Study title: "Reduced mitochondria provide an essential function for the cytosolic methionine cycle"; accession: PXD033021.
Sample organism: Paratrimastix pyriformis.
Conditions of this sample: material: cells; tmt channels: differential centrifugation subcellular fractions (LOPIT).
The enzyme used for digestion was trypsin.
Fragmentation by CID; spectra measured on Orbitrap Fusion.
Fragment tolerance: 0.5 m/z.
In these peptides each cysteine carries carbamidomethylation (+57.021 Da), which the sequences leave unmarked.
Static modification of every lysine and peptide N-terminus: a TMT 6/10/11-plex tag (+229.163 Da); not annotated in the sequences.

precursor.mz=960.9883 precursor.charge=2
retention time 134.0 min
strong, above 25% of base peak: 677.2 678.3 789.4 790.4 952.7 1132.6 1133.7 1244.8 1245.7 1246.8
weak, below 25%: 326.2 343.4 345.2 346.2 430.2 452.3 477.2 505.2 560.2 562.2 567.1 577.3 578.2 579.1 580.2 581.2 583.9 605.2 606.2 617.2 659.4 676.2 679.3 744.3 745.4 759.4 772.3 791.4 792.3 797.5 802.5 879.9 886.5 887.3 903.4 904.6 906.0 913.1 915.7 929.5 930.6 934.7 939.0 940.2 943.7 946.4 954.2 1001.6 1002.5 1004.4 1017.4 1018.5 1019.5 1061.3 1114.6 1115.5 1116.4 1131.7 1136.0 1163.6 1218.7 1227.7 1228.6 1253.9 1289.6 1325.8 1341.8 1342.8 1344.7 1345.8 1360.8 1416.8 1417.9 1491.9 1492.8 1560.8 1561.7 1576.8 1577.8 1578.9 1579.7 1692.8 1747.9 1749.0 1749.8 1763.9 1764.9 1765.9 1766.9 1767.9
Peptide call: DCGDIINDLVFSPAR
Confidence: 0.99
Elemental formula: C80[13C]4H134N21[15N]O27S; Calculated monoisotopic mass: 1919.9614 Da; Mass error: +0.3 ppm; Share of listed intensity explained: 60%; Backbone bonds with an ion: 12 of 14; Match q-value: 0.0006; Protein match: Guanine nucleotide-binding protein (PAPYR_234, A0ABQ8UVT2); Taxon: Paratrimastix pyriformis; Precursor neutral mass: 1919.962 Da; Cleavage: one end was not made by the enzyme
Peak annotations: 677.2: b4; 789.4: y7; 1245.7: b9; 1132.6: b8; 1133.7: b8 iso1; 1244.8: y11; 678.3: b4 iso1; 1246.8: b9 iso1; 1018.5: y9; 904.6: y8; 903.4: b6; 1344.7: b10; 345.2: b1; 1019.5: y9 iso1; 1131.7: y10; 577.3: y5; 343.4: y3; 1576.8: y14; 1561.7: b12-NH3; 430.2: y4; 505.2: b2; 562.2: b3; 326.2: y3-NH3; 1115.5: b8-NH3; 1342.8: y12-NH3; 1416.8: y13; 477.2: a2; 1001.6: y9-NH3; 1116.4: b8-NH3 iso1; 1491.9: b11; 1002.5: y9-NH3 iso1; 1560.8: b12-H2O; 772.3: b5-H2O; 1341.8: y12-H2O